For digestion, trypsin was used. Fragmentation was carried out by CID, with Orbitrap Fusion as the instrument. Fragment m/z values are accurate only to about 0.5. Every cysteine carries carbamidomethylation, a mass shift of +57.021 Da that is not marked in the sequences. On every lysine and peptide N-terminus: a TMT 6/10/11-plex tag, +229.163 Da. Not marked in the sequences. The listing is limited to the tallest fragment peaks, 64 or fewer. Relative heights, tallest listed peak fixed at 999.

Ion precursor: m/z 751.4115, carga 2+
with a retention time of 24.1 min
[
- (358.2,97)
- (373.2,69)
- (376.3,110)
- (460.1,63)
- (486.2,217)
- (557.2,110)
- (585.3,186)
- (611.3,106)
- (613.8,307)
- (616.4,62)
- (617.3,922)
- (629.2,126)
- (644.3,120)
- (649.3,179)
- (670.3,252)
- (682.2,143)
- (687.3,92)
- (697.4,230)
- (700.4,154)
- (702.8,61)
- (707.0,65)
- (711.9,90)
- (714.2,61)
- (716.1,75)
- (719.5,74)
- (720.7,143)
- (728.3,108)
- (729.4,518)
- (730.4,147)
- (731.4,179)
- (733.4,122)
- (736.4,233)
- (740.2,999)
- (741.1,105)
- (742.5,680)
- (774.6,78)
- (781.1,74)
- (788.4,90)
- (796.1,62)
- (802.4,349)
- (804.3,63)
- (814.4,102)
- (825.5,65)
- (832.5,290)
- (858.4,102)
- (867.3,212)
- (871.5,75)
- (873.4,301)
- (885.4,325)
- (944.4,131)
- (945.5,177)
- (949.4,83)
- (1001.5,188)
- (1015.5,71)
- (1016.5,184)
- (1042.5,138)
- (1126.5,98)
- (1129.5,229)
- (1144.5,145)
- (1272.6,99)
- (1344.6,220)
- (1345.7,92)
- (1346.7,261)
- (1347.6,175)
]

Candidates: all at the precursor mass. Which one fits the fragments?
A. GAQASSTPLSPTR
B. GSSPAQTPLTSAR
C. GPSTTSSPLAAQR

Choice A (GAQASSTPLSPTR).

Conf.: 0.99
Ions assigned: 358.2 b2+, 373.2 y3+, 460.1 y4+, 486.2 b3+, 557.2 b4+, 616.4 a5+, 644.3 b5+, 670.3 y6+, 714.2 b6-NH3+, 731.4 b6+, 742.5 precursor-H2O++, 814.4 b7-H2O+, 832.5 b7+, 858.4 y8+, 945.5 y9+, 1016.5 y10+, 1042.5 b9+, 1126.5 y11-H2O+, 1129.5 b10+, 1144.5 y11+